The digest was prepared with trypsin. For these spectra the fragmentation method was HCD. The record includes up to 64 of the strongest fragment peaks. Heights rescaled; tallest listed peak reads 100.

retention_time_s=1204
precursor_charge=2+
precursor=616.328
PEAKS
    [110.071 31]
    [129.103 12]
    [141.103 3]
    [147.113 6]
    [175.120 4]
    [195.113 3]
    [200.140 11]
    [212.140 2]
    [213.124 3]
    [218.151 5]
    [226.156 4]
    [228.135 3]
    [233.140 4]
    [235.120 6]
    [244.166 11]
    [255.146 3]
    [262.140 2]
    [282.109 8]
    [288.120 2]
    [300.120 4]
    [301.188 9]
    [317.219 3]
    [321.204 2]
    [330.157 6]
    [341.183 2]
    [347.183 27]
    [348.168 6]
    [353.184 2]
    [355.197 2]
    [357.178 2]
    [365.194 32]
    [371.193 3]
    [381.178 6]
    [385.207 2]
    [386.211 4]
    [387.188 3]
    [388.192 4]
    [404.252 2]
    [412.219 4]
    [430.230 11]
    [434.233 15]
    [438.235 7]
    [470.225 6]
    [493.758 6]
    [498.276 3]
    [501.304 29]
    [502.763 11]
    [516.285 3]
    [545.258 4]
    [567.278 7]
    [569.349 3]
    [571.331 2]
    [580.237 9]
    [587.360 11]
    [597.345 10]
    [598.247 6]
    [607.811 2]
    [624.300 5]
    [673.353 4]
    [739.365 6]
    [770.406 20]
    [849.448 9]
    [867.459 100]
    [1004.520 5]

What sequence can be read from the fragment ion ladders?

Precursor: m/z 616.328; charge: 2+; neutral mass: 1230.641 Da.

In the y series, reading runs from the C-terminus and begins at water plus a proton (19.018):
y1 147.113: +128.095 = K
y2 244.166: +97.053 = P
y3 301.188: +57.022 = G
y4 430.230: +129.042 = E
y5 545.258: +115.028 = D
y6 673.353: +128.095 = K
y7 770.406: +97.053 = P
y8 867.459: +97.053 = P
y9 1004.520: +137.061 = H
Spacing between the final y ion and MH+: 227.13 = maybe A + R, or L/I + N, or Q + V; order not shown

Stepping through the b ions from the N-terminus, beginning from a proton (1.007):
b2 228.135: +227.128 = maybe A + R, or L/I + N, or Q + V; order not shown
b3 365.194: +137.059 = H

Sequence with mass gaps: <227.128>HPPKDEGPK.

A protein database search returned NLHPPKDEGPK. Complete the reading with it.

NL weighs 227.127, for the gap of 227.128.
The peptide's calculated mass is 1230.636 Da.

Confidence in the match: 99%
Fragment ions: 110.071 imm(H), 129.103 y1-H2O, 147.113 y1, 195.113 internal-PP, 200.140 a2, 226.156 y2-H2O, 228.135 b2, 235.120 internal-HP, 244.166 y2, 301.188 y3, 341.183 internal-PKD, 347.183 b3-H2O, 348.168 b3-NH3, 365.194 b3, 412.219 y4-H2O, 430.230 y4, 434.233 y8^2, 438.235 internal-PPKD, 470.225 internal-PKDE, 493.758 y9-H2O^2, 502.763 y9^2, 545.258 y5, 567.278 internal-PPKDE, 607.811 p-NH3^2, 624.300 internal-PPKDEG, 673.353 y6, 770.406 y7, 849.448 y8-H2O, 867.459 y8, 1004.520 y9